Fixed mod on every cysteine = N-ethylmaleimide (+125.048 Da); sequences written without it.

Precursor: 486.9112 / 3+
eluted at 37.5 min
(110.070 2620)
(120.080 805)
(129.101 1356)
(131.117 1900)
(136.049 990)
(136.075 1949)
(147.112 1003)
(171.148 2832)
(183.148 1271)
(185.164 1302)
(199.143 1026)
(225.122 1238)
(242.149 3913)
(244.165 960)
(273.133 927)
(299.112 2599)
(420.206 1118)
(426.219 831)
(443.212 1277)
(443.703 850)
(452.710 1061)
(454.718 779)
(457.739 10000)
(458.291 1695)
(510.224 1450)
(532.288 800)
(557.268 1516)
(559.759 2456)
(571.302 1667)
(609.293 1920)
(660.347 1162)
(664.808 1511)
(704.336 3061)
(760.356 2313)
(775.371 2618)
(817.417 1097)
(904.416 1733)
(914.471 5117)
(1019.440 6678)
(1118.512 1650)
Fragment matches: 147.112 = y1 | 532.288 = y4 | 660.347 = y5 | 775.371 = y6 | 904.416 = y7 | 452.710 = y7^2 | 1019.440 = y8 | 510.224 = y8^2 | 1118.512 = y9 | 559.759 = y9^2 | 609.293 = y10^2 | 242.149 = b2 | 129.101 = y1-18 | 443.703 = y7-18^2 | 664.808 = y11-17^2 | 225.122 = b2-17 | 171.148 = int. VV-28 | 199.143 = int. VV | 443.212 = int. VVDE | 110.070 = imm(H) | 120.080 = imm(F)
ID: LQVVDEN[Deamidated]QHFTK, 98%
Matched intensity: 49%
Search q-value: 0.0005
From protein: FGENESH: predicted gene_16.117 protein (SEY1, A0A0K3CRV0)
Protein positions: 67-78
Order not shown by the fragments: L1-Q2, H9-T11

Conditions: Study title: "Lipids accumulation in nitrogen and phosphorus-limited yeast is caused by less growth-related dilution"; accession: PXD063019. Species listed for the study: Yarrowia lipolytica and Rhodotorula toruloides. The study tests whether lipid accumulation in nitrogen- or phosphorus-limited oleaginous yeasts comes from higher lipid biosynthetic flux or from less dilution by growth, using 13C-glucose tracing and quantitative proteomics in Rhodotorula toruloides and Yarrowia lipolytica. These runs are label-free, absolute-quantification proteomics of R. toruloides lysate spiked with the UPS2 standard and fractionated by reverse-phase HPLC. Conditions of this sample: strain: IFO0880; material: cells; method: label-free data-dependent acquisition, Orbitrap Fusion Lumos. Cleaved with trypsin. Precursor fragmentation: HCD.